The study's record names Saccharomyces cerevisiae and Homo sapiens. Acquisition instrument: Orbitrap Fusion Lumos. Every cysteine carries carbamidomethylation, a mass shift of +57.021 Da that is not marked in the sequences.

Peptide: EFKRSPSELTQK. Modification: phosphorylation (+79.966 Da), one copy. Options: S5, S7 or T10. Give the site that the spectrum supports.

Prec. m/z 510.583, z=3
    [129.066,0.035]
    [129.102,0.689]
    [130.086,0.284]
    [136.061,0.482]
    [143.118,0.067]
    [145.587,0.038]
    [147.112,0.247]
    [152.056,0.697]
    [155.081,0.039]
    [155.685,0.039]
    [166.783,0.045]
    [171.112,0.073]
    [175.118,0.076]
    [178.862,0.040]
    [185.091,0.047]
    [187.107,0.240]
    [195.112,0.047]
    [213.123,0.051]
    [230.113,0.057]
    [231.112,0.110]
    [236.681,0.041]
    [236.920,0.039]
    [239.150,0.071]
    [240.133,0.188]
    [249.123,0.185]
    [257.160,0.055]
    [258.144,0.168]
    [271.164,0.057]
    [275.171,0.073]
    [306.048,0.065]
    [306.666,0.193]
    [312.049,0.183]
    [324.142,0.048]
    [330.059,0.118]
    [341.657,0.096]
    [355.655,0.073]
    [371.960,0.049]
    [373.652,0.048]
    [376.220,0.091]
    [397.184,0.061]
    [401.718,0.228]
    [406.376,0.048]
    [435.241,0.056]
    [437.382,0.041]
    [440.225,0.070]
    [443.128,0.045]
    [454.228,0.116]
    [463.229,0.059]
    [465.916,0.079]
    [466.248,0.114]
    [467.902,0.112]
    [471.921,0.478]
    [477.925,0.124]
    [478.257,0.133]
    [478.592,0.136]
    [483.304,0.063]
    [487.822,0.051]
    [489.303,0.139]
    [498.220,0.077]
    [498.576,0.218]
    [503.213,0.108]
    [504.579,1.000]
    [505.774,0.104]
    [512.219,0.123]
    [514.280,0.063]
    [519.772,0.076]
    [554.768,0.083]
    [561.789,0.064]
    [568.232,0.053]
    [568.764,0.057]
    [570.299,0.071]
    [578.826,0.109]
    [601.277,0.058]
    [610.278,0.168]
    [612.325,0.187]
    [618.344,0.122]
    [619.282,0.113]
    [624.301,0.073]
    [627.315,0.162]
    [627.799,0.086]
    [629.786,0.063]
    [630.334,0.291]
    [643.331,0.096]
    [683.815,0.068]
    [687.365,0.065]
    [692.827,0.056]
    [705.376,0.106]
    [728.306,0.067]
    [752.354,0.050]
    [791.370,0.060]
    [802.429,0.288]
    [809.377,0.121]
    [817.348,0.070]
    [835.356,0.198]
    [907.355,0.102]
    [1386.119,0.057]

y7++ at 401.718, y6 at 705.376 and y7 at 802.429 will fit S5 but will not fit S7. Take y7++ at 401.718, y4 at 489.303 and y7 at 802.429: this evidence fits S5 and not T10. The modification is assigned to S5: EFKRS[Phospho]PSELTQK.

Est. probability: 99%
Fragment matches:
| m/z | ion |
|---|---|
| 147.11 | y1 |
| 275.17 | y2 |
| 376.22 | y3 |
| 489.30 | y4 |
| 618.34 | y5 |
| 705.38 | y6 |
| 802.43 | y7 |
| 401.72 | y7++ |
| 627.32 | y10++ |
| 728.31 | b5 |
| 129.10 | y1-H2O |
| 130.09 | y1-NH3 |
| 257.16 | y2-H2O |
| 258.14 | y2-NH3 |
| 687.37 | y6-H2O |
| 514.28 | y9-H3PO4++ |
| 630.33 | b5-H3PO4 |
| 355.66 | b5-H2O++ |
| 512.22 | b8-H2O++ |
| 568.76 | b9-H2O++ |
| 619.28 | b10-H2O++ |
| 643.33 | b11-H3PO4++ |
| 249.12 | a2 |
| 477.93 | prec-H3PO4+++ |
| 504.58 | prec-H2O+++ |
| 478.26 | prec-H3PO4+++ isotope |
| 478.59 | prec-H3PO4+++ 2nd isotope |